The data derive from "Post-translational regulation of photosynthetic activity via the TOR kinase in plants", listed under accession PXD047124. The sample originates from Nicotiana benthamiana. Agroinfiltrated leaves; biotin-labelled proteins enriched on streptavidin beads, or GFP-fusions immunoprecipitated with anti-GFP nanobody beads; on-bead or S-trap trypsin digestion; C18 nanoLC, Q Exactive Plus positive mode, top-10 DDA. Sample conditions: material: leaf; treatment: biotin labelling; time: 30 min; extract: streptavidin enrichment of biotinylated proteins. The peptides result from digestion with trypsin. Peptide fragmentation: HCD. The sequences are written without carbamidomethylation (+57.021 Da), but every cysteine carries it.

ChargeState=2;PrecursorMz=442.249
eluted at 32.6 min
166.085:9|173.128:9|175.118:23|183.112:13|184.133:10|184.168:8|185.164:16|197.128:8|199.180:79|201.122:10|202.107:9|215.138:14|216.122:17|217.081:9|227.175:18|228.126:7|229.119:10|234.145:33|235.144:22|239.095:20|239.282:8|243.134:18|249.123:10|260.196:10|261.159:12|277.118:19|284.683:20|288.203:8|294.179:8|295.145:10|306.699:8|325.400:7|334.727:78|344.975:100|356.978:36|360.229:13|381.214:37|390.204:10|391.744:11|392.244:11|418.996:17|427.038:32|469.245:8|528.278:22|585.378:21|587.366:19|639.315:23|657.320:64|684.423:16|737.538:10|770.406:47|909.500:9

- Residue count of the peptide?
  The peptide has 7 residues.

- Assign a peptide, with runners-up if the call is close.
  LLEFFSK [0.90]; IIEFFSK [0.05]
The I/L forms fit the peaks equally well.

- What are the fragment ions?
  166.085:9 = ?|173.128:9 = ?|175.118:23 = ?|183.112:13 = ?|184.133:10 = ?|184.168:8 = ?|185.164:16 = ?|197.128:8 = ?|199.180:79 = a2|201.122:10 = ?|202.107:9 = ?|215.138:14 = ?|216.122:17 = ?|217.081:9 = ?|227.175:18 = b2|228.126:7 = ?|229.119:10 = ?|234.145:33 = y2|235.144:22 = ?|239.095:20 = ?|239.282:8 = ?|243.134:18 = ?|249.123:10 = ?|260.196:10 = ?|261.159:12 = ?|277.118:19 = ?|284.683:20 = ?|288.203:8 = ?|294.179:8 = ?|295.145:10 = ?|306.699:8 = ?|325.400:7 = ?|334.727:78 = ?|344.975:100 = ?|356.978:36 = ?|360.229:13 = ?|381.214:37 = y3|390.204:10 = int LEF|391.744:11 = ?|392.244:11 = ?|418.996:17 = ?|427.038:32 = ?|469.245:8 = ?|528.278:22 = y4|585.378:21 = ?|587.366:19 = ?|639.315:23 = y5-H2O|657.320:64 = y5|684.423:16 = ?|737.538:10 = ?|770.406:47 = y6|909.500:9 = ?

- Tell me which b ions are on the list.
  b2.

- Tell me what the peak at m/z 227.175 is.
  The signal at m/z 227.175 corresponds to b2, namely the first 2 residues (LL), charge 1+.

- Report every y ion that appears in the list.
  y2, y3, y4, y5 and y6.

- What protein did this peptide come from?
  UBP1-associated protein 2B-like (LOC104223859, A0A1U7W8Y9, Nicotiana sylvestris), residues 272 to 278; number of other genes with the same peptide: 2.